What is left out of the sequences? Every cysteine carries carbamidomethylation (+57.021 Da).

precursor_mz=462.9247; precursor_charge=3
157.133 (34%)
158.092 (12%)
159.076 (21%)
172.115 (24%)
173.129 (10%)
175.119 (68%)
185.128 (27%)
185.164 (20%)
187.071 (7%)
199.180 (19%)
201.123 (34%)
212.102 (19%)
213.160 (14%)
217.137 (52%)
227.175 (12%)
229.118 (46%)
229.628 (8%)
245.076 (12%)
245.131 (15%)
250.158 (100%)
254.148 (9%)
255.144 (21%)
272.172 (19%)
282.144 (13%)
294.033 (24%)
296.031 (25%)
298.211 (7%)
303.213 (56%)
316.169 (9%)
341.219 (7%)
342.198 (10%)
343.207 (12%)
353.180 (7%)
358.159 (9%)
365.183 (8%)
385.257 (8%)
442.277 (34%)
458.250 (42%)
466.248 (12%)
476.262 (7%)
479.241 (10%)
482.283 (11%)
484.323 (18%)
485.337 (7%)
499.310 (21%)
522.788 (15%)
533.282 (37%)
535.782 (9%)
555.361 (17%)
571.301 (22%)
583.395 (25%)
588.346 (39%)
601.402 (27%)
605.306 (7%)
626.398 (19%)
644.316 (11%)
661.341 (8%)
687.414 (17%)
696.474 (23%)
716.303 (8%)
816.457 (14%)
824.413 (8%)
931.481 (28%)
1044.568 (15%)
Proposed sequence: ASALLDEVGLDKR [confident]
Mods: none
Molecular formula: C59H103N17O21
Monoisotopic mass: 1385.7514 Da
Precursor error: +0.6 ppm
Explained intensity: 25%
Taxon: Ruegeria pomeroyi
Neutral mass: 1385.752 Da
Annotated peaks:
mz,ion
158.092,y1-17
159.076,b2
175.119,y1
212.102,b3-18
298.211,internal ALL
303.213,y2
358.159,internal LDE
466.248,y8^2
522.788,y9^2
588.346,y5
687.414,y6
816.457,y7
931.481,y8
1044.568,y9
Likely co-fragmented peptide: VEIVVIPR/2 at m/z 462.80, with b2 229.118, y2 272.172, y3 385.257, y4 484.323, y5 583.395, y6 696.474

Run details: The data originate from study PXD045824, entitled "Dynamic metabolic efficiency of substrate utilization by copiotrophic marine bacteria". The study covers Alteromonas macleodii and Ruegeria pomeroyi DSS-3. The sample: strain: DSS-3; material: cells; medium: acetate. Protein cleavage by trypsin. Source instrument: Orbitrap Fusion.